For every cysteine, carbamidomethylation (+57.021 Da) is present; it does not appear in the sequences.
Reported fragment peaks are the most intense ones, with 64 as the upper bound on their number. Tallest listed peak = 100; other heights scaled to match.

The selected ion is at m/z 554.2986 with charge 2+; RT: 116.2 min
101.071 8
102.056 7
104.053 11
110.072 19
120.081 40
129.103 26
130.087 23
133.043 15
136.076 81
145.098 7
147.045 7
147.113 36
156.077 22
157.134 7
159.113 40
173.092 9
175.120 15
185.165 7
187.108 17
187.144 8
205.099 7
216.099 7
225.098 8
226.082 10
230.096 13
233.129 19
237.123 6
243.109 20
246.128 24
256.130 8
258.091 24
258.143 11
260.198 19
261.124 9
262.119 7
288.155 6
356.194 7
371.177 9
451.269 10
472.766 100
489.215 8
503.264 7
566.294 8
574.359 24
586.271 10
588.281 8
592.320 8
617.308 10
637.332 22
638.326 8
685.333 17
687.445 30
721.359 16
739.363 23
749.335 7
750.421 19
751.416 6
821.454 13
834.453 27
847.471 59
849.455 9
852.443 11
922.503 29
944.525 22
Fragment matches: 101.071 imm Q; 129.103 y1-H2O; 130.087 y1-NH3; 133.043 imm C(cam); 136.076 imm Y; 147.113 y1; 233.129 a2; 260.198 y2; 261.124 b2; 371.177 int. PCL; 472.766 y8(2+); 489.215 int. CLSQ; 574.359 y5; 685.333 int. PCLSQV; 687.445 y6; 749.335 b6; 847.471 y7; 944.525 y8
Match: YPCLSQVLK
Confidence in the match: high
Modified residues: only the fixed ones
Molecular formula: C50H82N12O14S
Theoretical neutral mass: 1106.5794 Da
Error: +2.9 ppm
Explained intensity: 45%
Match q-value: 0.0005
Order not fixed by the main ion series: S5-Q6
Looks chimeric with: SVTAIADYIR [z=2] - 175.120 y1; 187.108 b2; 288.155 b3; 451.269 y3; 566.294 y4; 637.332 y5; 821.454 y7; 922.503 y8

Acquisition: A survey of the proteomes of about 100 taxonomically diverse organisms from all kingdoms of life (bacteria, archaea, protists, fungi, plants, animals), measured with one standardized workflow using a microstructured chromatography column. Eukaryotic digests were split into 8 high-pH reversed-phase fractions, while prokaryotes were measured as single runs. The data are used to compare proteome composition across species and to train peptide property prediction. Conditions of this sample: organism: Gallus gallus; fraction: high-pH fraction 7. Proteolysis was carried out with trypsin. These are HCD spectra acquired on Q Exactive.